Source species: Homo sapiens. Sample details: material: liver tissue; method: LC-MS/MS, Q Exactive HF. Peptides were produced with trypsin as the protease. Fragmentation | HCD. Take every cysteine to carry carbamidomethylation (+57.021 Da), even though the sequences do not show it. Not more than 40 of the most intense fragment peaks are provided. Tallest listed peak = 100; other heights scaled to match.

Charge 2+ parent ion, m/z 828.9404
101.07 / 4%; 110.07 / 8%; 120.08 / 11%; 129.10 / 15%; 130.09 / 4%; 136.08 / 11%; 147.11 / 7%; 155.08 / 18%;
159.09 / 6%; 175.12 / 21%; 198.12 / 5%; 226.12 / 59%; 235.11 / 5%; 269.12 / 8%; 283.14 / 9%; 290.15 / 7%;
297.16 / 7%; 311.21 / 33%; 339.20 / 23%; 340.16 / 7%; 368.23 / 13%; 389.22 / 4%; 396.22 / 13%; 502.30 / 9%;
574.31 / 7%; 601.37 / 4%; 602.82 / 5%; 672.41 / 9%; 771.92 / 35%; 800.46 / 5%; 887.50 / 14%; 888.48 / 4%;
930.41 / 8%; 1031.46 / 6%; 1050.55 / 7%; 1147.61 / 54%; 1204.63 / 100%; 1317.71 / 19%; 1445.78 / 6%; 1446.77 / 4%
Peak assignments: 101.07 (immonium Q), 136.08 (immonium Y), 155.08 (PG internal), 175.12 (y1), 226.12 (PGA internal), 269.12 (b3), 290.15 (y2), 339.20 (PGAI internal), 340.16 (b4), 389.22 (y3), 396.22 (PGAIG internal), 502.30 (y4), 574.31 (y10++), 601.37 (y5), 602.82 (y11++), 672.41 (y6), 771.92 (y15++), 800.46 (y7), 887.50 (y8), 1050.55 (y9), 1147.61 (y10), 1204.63 (y11), 1317.71 (y12), 1445.78 (y14)
Likeliest peptide: [Carbamyl]-APGAIGPYSQAVLVDR
Confidence: very high
Competing matches: none found
Mods: carbamylation on the N-terminus
Formula: C73H117N21O23
Theoretical neutral mass: 1655.8631 Da
Mass error: +1.9 ppm
Share of listed intensity explained: 76%
Bond coverage: 15 of 15
Source protein: 2-iminobutanoate/2-iminopropanoate deaminase (RIDA, P52758)
Location: 14-29
Measured neutral mass: 1655.866 Da